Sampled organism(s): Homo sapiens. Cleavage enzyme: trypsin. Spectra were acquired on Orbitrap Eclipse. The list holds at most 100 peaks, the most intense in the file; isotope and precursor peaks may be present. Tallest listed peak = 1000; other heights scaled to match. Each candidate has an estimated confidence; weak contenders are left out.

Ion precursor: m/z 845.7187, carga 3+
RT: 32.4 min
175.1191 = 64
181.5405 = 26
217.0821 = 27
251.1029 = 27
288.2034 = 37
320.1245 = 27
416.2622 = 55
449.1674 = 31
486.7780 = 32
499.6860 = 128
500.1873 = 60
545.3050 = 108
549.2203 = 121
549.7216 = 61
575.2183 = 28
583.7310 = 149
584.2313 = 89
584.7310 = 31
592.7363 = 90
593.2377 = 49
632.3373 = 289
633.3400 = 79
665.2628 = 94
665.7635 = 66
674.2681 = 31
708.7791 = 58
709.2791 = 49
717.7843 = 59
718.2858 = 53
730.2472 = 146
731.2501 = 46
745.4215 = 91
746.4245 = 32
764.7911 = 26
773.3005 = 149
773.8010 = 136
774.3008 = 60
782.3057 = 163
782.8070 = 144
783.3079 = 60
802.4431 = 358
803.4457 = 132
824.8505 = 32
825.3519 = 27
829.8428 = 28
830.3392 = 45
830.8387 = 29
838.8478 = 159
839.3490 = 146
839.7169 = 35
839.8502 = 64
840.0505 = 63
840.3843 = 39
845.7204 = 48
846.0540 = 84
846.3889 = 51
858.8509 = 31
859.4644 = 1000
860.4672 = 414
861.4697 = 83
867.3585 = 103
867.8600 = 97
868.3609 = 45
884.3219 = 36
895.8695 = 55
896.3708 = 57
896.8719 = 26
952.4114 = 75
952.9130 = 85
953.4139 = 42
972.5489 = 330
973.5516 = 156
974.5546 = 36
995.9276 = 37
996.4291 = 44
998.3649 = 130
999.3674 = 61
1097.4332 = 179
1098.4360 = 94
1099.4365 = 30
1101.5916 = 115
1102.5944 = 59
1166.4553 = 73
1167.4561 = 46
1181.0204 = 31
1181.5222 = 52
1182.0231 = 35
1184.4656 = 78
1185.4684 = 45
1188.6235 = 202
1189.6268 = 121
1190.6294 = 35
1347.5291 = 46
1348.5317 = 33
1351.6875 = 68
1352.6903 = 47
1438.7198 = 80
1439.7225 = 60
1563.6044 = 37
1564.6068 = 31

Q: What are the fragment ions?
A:
175.1191 y1
217.0821 SE internal
251.1029 SY internal
288.2034 y2
416.2622 y3
486.7780 y9²⁺
499.6860 b9²⁺
500.1873 b9²⁺ iso1
545.3050 y4
549.2203 b10²⁺
549.7216 b10²⁺ iso1
583.7310 b11-H2O²⁺
584.2313 b11-H2O²⁺ iso1
584.7310 b11-H2O²⁺ iso2
592.7363 b11²⁺
593.2377 b11²⁺ iso1
632.3373 y5
633.3400 y5 iso1
665.2628 b12-H2O²⁺
665.7635 b12-H2O²⁺ iso1
674.2681 b12²⁺
708.7791 b13-H2O²⁺
709.2791 b13-H2O²⁺ iso1
717.7843 b13²⁺
718.2858 b13²⁺ iso1
730.2472 b6
731.2501 b6 iso1
745.4215 y6
746.4245 y6 iso1
773.3005 b14-H2O²⁺
773.8010 b14-H2O²⁺ iso1
774.3008 b14-H2O²⁺ iso2
782.3057 b14²⁺
782.8070 b14²⁺ iso1
783.3079 b14²⁺ iso2
802.4431 y7
803.4457 y7 iso1
829.8428 b15-H2O²⁺
830.3392 b15-NH3²⁺
830.8387 b15-NH3²⁺ iso1
838.8478 b15²⁺
839.3490 b15²⁺ iso1
839.7169 precursor-H2O³⁺
839.8502 b15²⁺ iso2
840.0505 precursor-NH3³⁺
840.3843 precursor-NH3³⁺ iso1
845.7204 precursor³⁺
846.0540 precursor³⁺ iso1
846.3889 precursor³⁺ iso2
858.8509 b16-NH3²⁺
859.4644 y8
860.4672 y8 iso1
861.4697 y8 iso2
867.3585 b16²⁺
867.8600 b16²⁺ iso1
868.3609 b16²⁺ iso2
884.3219 b8
895.8695 b17²⁺
896.3708 b17²⁺ iso1
896.8719 b17²⁺ iso2
952.4114 b18²⁺
952.9130 b18²⁺ iso1
953.4139 b18²⁺ iso2
972.5489 y9
973.5516 y9 iso1
974.5546 y9 iso2
995.9276 b19²⁺
996.4291 b19²⁺ iso1
998.3649 b9
999.3674 b9 iso1
1097.4332 b10
1098.4360 b10 iso1
1099.4365 b10 iso2
1101.5916 y10
1102.5944 y10 iso1
1166.4553 b11-H2O
1167.4561 b11-H2O iso1
1181.0204 b22²⁺
1181.5222 b22²⁺ iso1
1182.0231 b22²⁺ iso2
1184.4656 b11
1185.4684 b11 iso1
1188.6235 y11
1189.6268 y11 iso1
1190.6294 y11 iso2
1347.5291 b12
1348.5317 b12 iso1
1351.6875 y12
1352.6903 y12 iso1
1438.7198 y13
1439.7225 y13 iso1
1563.6044 b14
1564.6068 b14 iso1

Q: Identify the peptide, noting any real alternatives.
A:
1) NM(+15.99)SHEDPGNVSYSEIGGLSEQIR - 99%

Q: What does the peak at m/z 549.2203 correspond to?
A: m/z 549.2203 = b10²⁺; the first 10 residues (NMSHEDPGNV), charge 2+.

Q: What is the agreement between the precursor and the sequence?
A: Error in ppm: 0.0 (calculated m/z 845.7187).